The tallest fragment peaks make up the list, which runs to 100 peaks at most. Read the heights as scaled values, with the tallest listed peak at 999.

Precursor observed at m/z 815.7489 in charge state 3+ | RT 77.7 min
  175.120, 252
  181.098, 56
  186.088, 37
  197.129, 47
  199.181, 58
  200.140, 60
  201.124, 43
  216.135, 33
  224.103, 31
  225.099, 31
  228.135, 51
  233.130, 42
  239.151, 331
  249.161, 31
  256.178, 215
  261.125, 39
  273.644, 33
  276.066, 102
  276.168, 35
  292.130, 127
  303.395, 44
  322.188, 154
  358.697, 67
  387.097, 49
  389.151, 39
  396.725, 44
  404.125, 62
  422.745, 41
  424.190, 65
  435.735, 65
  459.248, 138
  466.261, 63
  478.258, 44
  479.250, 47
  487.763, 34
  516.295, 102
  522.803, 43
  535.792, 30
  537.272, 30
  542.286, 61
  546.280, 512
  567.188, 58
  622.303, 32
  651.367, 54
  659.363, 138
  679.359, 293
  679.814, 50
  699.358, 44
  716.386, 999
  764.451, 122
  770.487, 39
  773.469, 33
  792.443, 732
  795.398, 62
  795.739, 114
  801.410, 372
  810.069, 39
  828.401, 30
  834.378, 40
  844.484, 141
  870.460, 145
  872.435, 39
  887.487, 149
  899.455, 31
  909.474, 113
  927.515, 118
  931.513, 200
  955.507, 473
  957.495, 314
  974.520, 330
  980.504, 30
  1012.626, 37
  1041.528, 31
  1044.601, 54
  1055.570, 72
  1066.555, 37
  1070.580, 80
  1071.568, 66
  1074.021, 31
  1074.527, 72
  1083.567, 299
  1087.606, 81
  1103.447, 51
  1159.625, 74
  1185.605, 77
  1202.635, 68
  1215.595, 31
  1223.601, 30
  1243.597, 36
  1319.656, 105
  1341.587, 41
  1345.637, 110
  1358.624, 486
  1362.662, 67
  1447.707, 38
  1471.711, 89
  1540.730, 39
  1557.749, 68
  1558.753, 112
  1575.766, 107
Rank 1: VRPYYLYQC[Carbamidomethyl]DLSK[Carbamyl]GISHFR [0.90]
Modified residues: carbamidomethylation on C9 and carbamylation on K13
Explained intensity: 76%
Bonds covered: 16 of 18
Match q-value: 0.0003
Source protein: L-lysine 2,3-aminomutase (ablA, Q6LYX4)
Protein positions: 295-313
Measured neutral mass: 2444.225 Da
Order taken from the database: V1-R2, P3-Y4
What each peak is: {"175.120": "y1", "201.124": "internal LS", "225.099": "internal SH", "233.130": "internal PY-CO", "239.151": "b2-NH3", "256.178": "b2", "261.125": "internal PY", "273.644": "y4²⁺", "276.066": "internal C[Carbamidomethyl]D", "292.130": "internal YQ", "322.188": "y2", "358.697": "y6²⁺", "389.151": "internal C[Carbamidomethyl]DL", "396.725": "b6²⁺", "404.125": "internal QC[Carbamidomethyl]D", "424.190": "internal PYY", "435.735": "y7-NH3²⁺", "459.248": "y3", "478.258": "b7²⁺", "479.250": "y8-NH3²⁺", "487.763": "y8²⁺", "516.295": "b4", "535.792": "y9-NH3²⁺", "537.272": "internal PYYL", "542.286": "b8²⁺", "546.280": "y4", "567.188": "internal YQC[Carbamidomethyl]D", "622.303": "b9²⁺", "651.367": "a5", "659.363": "y5", "679.359": "b5", "679.814": "b10²⁺", "699.358": "y6-NH3", "716.386": "y6", "764.451": "a6", "792.443": "b6", "810.069": "precursor-NH3³⁺", "828.401": "internal PYYLYQ", "870.460": "y7-NH3", "887.487": "y7", "927.515": "a7", "955.507": "b7", "957.495": "y8-NH3", "974.520": "y8", "1055.570": "a8", "1070.580": "y9-NH3", "1083.567": "b8", "1087.606": "y9", "1185.605": "y10-NH3", "1202.635": "y10", "1215.595": "a9", "1243.597": "b9", "1341.587": "b10-NH3", "1345.637": "y11-NH3", "1358.624": "b10", "1362.662": "y11", "1471.711": "b11", "1540.730": "b12-H2O", "1558.753": "b12"}

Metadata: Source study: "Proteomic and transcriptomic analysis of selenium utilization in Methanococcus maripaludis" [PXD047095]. Species: Methanococcus maripaludis. Conditions of this sample: strain: JJ (DSM 2067); genome: CP026606; material: cells; medium: McSe medium. The protease used was trypsin. How were the spectra acquired? On Q Exactive, using HCD.